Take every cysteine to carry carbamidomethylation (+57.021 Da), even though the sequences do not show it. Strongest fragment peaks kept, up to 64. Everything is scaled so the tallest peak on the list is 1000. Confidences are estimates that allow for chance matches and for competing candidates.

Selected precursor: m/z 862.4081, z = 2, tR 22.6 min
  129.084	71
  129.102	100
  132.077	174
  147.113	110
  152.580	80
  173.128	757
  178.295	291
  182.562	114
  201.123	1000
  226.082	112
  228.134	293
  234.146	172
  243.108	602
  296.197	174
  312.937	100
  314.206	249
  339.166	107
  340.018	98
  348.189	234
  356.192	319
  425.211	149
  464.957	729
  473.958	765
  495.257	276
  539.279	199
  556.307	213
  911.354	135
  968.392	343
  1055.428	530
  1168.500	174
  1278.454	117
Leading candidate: SLINQLSGGEDDFNSK
Posterior probability: 99%
Close rivals: none
Modified residues: none
Formula: C72H114N20O29
Share of listed intensity explained: 65%
Bond coverage: 9 of 15
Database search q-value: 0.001
Protein match: FA complementation group I L homeolog (fanci.L, D2JYR7)
Protein positions: 967-982
Residues the ladder does not order: S1-L2, N4-Q5, G8-D12
Ion assignments: y1 = 147.113 | y2 = 234.146 | y3 = 348.189 | y4 = 495.257 | y9 = 968.392 | y10 = 1055.428 | y11 = 1168.500 | b2 = 201.123 | b3 = 314.206 | b5 = 556.307 | y1-H2O = 129.102 | b3-H2O = 296.197 | b5-NH3 = 539.279 | a2 = 173.128 | internal IN = 228.134 | internal NQ = 243.108 | internal INQ = 356.192

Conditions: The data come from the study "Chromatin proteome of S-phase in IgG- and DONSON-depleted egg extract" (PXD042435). The sample originates from Xenopus laevis. Sample details: material: egg extract replicating chromatin; fraction: band 05. Digestion protease: trypsin. Run on Orbitrap Fusion Lumos.